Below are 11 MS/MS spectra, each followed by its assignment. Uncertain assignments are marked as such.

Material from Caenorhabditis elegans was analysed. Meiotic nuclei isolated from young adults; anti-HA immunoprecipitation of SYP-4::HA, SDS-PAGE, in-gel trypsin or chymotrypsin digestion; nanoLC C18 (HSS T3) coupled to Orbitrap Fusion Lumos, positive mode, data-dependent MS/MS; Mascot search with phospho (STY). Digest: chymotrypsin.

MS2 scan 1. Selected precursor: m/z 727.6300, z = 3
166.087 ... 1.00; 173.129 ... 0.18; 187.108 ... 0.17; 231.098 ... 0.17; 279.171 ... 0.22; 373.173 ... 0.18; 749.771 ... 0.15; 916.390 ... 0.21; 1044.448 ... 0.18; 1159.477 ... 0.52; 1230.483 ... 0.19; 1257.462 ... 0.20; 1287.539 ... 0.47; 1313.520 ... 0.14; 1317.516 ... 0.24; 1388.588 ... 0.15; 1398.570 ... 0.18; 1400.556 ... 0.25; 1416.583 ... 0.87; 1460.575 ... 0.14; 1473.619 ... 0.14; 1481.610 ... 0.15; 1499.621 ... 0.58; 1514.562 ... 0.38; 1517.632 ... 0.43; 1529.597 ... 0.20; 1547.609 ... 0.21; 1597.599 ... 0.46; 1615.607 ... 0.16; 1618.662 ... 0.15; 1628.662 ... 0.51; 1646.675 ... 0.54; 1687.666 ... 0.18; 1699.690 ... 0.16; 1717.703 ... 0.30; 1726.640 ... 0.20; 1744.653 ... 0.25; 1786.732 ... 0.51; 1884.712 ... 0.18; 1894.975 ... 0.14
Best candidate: VSADEAS(+79.97)HHQDQETEASIF (likely, 70%)
Matched peaks:
  166.087 y(1) +F
  279.171 y(2) +I
  187.108 b(2) +VS
  373.173 b(4) +AD
  1257.462 b(11)
  1514.562 b(13) +QE
  1615.607 b(14) +T
  1744.653 b(15) +E
  916.390 b(9)-H3PO4
  1044.448 b(10)-H3PO4
  1159.477 b(11)-H3PO4
  1287.539 b(12)-H3PO4
  1416.583 b(13)-H3PO4
  1517.632 b(14)-H3PO4
  1597.599 b(14)-H2O
  1646.675 b(15)-H3PO4
  1726.640 b(15)-H2O
  1717.703 b(16)-H3PO4
  1884.712 b(17)-H2O
  231.098 int ET

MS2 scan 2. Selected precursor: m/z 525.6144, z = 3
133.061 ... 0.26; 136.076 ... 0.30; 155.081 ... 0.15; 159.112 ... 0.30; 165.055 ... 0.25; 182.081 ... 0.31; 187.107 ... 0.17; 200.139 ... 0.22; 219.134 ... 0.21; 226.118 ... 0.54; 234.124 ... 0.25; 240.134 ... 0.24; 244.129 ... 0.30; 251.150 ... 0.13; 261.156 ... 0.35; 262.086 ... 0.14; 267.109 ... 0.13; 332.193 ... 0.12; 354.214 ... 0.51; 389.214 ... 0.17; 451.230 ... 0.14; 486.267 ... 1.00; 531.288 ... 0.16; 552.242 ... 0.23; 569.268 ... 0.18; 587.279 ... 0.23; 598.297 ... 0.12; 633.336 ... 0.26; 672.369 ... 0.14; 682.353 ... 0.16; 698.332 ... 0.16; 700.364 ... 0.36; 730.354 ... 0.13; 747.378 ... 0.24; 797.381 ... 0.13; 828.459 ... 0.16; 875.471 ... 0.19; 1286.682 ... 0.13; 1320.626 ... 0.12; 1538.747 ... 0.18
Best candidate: KDANGTIKNFPGAKN (confident, 99%)
Matched peaks:
  133.061 y(1) +N
  261.156 y(2) +K
  332.193 y(3) +A
  389.214 y(4) +G
  486.267 y(5) +P
  633.336 y(6) +F
  747.378 y(7) +N
  875.471 y(8) +K
  244.129 b(2) +KD
  587.279 b(6)
  700.364 b(7) +I
  828.459 b(8) +K
  730.354 y(7)-NH3
  226.118 b(2)-H2O
  569.268 b(6)-H2O
  682.353 b(7)-H2O
  672.369 a(7)
  155.081 int PG
  200.139 int AK
  354.214 int PGAK

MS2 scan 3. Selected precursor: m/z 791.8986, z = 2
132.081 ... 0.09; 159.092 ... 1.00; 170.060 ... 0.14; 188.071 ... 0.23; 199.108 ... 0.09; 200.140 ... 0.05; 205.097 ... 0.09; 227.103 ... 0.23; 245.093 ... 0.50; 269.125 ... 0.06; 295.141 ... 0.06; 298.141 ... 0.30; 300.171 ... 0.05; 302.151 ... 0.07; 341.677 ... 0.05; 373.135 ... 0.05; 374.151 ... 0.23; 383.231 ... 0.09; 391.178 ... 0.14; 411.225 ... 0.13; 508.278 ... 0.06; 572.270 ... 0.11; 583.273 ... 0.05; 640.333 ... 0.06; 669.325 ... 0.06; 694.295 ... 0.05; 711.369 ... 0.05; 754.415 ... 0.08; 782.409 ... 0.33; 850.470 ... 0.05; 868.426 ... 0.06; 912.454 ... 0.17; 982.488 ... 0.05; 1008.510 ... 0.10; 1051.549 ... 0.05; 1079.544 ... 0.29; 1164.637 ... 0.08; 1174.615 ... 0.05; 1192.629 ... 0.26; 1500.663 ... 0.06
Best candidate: AKGGEEPLPEAIWW (confident, 99%)
Matched peaks:
  205.097 y(1) +W
  391.178 y(2) +W
  200.140 b(2) +AK
  572.270 b(6)
  669.325 b(7) +P
  782.409 b(8) +L
  1008.510 b(10) +PE
  1079.544 b(11) +A
  1192.629 b(12) +I
  1174.615 b(12)-H2O
  754.415 a(8)
  1051.549 a(11)
  1164.637 a(12)
  199.108 int EP-CO
  227.103 int EP
  298.141 int PEA
  300.171 int IW
  373.135 int GGEE
  411.225 int LPEA
  508.278 int PLPEA
  159.092 W immonium

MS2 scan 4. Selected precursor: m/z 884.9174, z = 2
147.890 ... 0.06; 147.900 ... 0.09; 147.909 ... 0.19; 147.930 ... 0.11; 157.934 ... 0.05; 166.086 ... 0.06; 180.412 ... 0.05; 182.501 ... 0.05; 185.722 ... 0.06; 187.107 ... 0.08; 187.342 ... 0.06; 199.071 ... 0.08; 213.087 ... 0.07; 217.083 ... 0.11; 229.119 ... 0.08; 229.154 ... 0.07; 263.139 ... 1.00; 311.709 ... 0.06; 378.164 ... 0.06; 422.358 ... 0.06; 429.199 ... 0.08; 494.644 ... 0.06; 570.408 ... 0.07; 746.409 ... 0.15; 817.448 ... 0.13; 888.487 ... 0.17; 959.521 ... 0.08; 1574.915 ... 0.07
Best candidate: KFIEEVAAASEDTDPF (probable, 90%)
Matched peaks:
  166.086 y(1) +F
  263.139 y(2) +P
  378.164 y(3) +D
  746.409 b(6)
  817.448 b(7) +A
  888.487 b(8) +A
  959.521 b(9) +A
  199.071 int SE-H2O
  213.087 int DP
  217.083 int SE
  229.119 int EV
  429.199 int EEVA

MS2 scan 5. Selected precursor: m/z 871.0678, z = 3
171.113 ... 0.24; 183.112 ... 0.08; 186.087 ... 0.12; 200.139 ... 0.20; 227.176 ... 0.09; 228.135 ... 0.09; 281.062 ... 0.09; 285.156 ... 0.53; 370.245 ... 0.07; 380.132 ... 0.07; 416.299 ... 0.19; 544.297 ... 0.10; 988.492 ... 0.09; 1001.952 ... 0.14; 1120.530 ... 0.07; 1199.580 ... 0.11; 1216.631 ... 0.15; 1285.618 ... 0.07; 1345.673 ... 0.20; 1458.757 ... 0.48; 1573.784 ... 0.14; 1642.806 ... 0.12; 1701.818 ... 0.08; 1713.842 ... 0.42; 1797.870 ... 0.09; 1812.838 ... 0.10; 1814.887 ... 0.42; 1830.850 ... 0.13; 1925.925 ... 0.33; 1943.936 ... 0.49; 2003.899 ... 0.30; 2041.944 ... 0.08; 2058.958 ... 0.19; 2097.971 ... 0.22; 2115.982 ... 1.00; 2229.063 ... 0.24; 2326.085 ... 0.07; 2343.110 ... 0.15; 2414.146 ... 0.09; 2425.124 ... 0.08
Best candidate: VANLGDETAS(+79.97)DIEEEQEREKRL (likely, 75%); alternatively VANLGDET(+79.97)ASDIEEEQEREKRL (unlikely, 20%)
The fragments leave the site open.
Matched peaks, taking the likeliest candidate:
  416.299 y(3) +KRL
  544.297 y(8)^2
  1216.631 y(9) +E
  1345.673 y(10) +E
  1458.757 y(11) +I
  1573.784 y(12) +D
  171.113 b(2) +VA
  285.156 b(3) +N
  200.139 y(3)-NH3^2
  1642.806 y(13)-H3PO4
  1713.842 y(14)-H3PO4
  1814.887 y(15)-H3PO4
  1943.936 y(16)-H3PO4
  2058.958 y(17)-H3PO4
  2115.982 y(18)-H3PO4
  2229.063 y(19)-H3PO4
  2343.110 y(20)-H3PO4
  2414.146 y(21)-H3PO4
  186.087 int AN
  228.135 int NL

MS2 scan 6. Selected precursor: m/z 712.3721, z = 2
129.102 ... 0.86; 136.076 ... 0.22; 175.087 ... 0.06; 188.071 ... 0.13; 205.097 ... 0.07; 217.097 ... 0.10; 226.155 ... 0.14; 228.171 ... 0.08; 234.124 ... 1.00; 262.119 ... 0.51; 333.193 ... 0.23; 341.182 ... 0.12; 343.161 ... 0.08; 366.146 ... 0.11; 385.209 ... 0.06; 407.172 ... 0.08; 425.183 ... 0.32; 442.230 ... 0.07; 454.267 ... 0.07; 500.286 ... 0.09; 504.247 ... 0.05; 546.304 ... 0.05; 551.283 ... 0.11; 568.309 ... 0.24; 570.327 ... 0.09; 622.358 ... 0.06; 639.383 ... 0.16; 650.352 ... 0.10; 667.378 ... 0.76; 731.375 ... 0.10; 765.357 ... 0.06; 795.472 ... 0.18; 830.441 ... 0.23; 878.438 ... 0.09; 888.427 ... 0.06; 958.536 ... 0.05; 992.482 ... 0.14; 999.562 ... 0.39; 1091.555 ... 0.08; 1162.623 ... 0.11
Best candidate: NFYPKDINVKW (confident, 99%)
Matched peaks:
  205.097 y(1) +W
  333.193 y(2) +K
  546.304 y(4) +NV
  999.562 y(8)
  500.286 y(8)^2
  1162.623 y(9) +Y
  262.119 b(2) +NF
  425.183 b(3) +Y
  765.357 b(6) +PKD
  878.438 b(7) +I
  992.482 b(8) +N
  1091.555 b(9) +V
  407.172 b(3)-H2O
  234.124 a(2)
  226.155 int PK
  228.171 int VK
  341.182 int PKD
  343.161 int DIN
  442.230 int DINV
  454.267 int PKDI
  504.247 int YPKD
  568.309 int PKDIN
  667.378 int PKDINV
  136.076 Y immonium

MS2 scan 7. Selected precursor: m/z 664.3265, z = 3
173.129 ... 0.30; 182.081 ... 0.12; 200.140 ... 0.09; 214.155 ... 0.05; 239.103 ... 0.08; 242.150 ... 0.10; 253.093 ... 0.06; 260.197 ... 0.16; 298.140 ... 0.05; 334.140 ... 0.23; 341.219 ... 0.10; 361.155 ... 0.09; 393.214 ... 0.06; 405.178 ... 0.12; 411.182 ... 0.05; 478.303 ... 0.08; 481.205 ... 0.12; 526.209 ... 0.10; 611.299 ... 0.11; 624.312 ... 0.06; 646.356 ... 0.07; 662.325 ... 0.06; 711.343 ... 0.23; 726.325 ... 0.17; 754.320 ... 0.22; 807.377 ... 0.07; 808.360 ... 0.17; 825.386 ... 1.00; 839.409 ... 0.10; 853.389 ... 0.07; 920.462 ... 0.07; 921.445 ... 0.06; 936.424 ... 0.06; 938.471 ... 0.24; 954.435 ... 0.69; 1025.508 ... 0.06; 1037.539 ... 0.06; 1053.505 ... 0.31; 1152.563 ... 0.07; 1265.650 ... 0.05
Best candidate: TVC(+57.02)LHDIDVINSRTQGY (confident, 99%)
Matched peaks:
  182.081 y(1) +Y
  239.103 y(2) +G
  624.312 y(5) +RTQ
  711.343 y(6) +S
  825.386 y(7) +N
  938.471 y(8) +I
  1037.539 y(9) +V
  1152.563 y(10) +D
  1265.650 y(11) +I
  361.155 b(3) +TVC(+57.02)
  611.299 b(5) +LH
  726.325 b(6) +D
  839.409 b(7) +I
  954.435 b(8) +D
  1053.505 b(9) +V
  807.377 y(7)-H2O
  808.360 y(7)-NH3
  920.462 y(8)-H2O
  921.445 y(8)-NH3
  936.424 b(8)-H2O
  173.129 a(2)
  1025.508 a(9)
  253.093 int HD
  411.182 int C(+57.02)LH
  481.205 int HDID
  526.209 int C(+57.02)LHD

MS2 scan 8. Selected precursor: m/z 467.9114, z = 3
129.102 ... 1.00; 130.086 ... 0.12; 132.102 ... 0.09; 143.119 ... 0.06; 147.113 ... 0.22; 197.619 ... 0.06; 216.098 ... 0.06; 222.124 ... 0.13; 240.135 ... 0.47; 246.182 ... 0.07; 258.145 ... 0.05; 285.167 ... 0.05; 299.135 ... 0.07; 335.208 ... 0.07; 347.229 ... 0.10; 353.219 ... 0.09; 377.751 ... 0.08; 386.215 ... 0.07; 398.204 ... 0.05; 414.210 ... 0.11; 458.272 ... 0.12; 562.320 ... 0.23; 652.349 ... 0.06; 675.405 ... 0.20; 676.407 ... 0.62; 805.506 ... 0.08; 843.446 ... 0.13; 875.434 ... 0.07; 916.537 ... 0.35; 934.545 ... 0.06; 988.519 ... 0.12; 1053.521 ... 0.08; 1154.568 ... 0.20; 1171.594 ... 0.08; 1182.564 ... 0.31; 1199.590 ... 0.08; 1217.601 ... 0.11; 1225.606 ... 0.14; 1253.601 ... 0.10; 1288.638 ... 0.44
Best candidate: GAREQRERSEAL (probable, 85%)
Matched peaks:
  132.102 y(1) +L
  988.519 y(8)
  285.167 b(3) +GAR
  414.210 b(4) +E
  1199.590 b(10)
  1053.521 b(9)-NH3
  1182.564 b(10)-NH3
  1253.601 b(11)-NH3
  386.215 a(4)
  1171.594 a(10)

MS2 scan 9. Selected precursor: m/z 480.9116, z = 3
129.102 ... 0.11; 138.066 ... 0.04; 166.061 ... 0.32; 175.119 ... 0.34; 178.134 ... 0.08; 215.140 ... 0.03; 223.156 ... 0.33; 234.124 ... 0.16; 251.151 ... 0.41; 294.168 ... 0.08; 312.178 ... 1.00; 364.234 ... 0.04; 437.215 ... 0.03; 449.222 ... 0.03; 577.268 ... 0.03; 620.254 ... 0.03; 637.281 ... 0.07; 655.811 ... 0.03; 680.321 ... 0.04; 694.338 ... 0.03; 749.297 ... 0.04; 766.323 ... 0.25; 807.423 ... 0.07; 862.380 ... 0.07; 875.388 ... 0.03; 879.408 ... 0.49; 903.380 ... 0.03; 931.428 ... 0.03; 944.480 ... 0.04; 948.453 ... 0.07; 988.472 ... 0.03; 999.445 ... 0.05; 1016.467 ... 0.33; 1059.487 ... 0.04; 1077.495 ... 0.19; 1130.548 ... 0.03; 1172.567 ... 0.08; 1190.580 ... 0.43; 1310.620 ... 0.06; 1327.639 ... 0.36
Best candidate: IHIENHNRDHR (probable, 90%)
Matched peaks:
  175.119 y(1) +R
  312.178 y(2) +H
  948.453 y(7)
  1077.495 y(8) +E
  1190.580 y(9) +I
  1327.639 y(10) +H
  251.151 b(2) +IH
  364.234 b(3) +I
  294.168 y(2)-H2O
  680.321 y(5)-NH3
  931.428 y(7)-NH3
  1059.487 y(8)-H2O
  1172.567 y(9)-H2O
  1310.620 y(10)-NH3
  655.811 y(10)-NH3^2
  223.156 a(2)

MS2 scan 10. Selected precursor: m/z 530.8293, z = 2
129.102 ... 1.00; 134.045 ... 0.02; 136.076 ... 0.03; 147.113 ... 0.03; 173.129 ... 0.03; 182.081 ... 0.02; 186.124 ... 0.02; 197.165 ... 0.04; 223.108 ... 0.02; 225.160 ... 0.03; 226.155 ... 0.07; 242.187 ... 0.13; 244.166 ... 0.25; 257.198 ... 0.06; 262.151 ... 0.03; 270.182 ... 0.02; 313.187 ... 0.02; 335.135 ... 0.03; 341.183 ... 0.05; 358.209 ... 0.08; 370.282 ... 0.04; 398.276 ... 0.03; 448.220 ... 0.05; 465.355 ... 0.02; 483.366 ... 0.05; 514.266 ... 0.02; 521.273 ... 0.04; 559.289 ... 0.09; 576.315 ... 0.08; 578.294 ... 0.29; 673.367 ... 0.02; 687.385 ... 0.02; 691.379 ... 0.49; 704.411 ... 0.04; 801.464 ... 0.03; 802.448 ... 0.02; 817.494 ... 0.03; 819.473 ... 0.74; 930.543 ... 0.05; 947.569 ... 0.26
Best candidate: IKKIGYNPK (confident, 99%)
Matched peaks:
  147.113 y(1) +K
  244.166 y(2) +P
  358.209 y(3) +N
  521.273 y(4) +Y
  578.294 y(5) +G
  691.379 y(6) +I
  819.473 y(7) +K
  947.569 y(8) +K
  242.187 b(2) +IK
  370.282 b(3) +K
  483.366 b(4) +I
  817.494 b(7) +GYN
  129.102 y(1)-H2O
  226.155 y(2)-H2O
  341.183 y(3)-NH3
  802.448 y(7)-NH3
  930.543 y(8)-NH3
  225.160 b(2)-NH3
  465.355 b(4)-H2O
  257.198 int KK
  335.135 int GYN
  448.220 int IGYN
  136.076 Y immonium

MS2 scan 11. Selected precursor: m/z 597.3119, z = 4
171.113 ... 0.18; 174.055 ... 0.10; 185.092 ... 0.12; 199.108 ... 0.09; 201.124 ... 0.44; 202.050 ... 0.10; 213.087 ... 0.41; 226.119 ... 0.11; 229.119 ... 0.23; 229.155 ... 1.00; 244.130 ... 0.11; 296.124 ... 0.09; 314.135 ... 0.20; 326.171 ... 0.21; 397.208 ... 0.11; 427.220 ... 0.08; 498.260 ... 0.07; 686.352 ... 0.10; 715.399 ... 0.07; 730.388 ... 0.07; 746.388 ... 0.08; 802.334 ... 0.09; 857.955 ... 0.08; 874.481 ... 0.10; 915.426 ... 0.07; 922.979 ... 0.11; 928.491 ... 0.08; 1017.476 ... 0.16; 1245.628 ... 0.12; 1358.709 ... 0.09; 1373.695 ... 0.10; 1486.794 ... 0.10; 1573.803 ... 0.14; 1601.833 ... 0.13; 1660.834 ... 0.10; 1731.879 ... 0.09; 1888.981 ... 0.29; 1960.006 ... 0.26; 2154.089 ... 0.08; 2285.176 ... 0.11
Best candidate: TPDLASSIDKLGENAKKNGW(+31.99)PL (probable, 85%)
Matched peaks:
  229.155 y(2) +PL
  746.388 y(6)
  874.481 y(7) +K
  1245.628 y(11)
  1358.709 y(12) +L
  1486.794 y(13) +K
  1601.833 y(14) +D
  857.955 y(15)^2 +I
  1888.981 y(17) +SS
  1960.006 y(18) +A
  2285.176 y(21) +PDL
  199.108 b(2) +TP
  314.135 b(3) +D
  427.220 b(4) +L
  498.260 b(5) +A
  928.491 y(8)-NH3
  296.124 b(3)-H2O
  171.113 a(2)
  185.092 int PD-CO
  201.124 int SI
  213.087 int PD
  229.119 int DL
  244.130 int DK
  326.171 int PDL
  397.208 int PDLA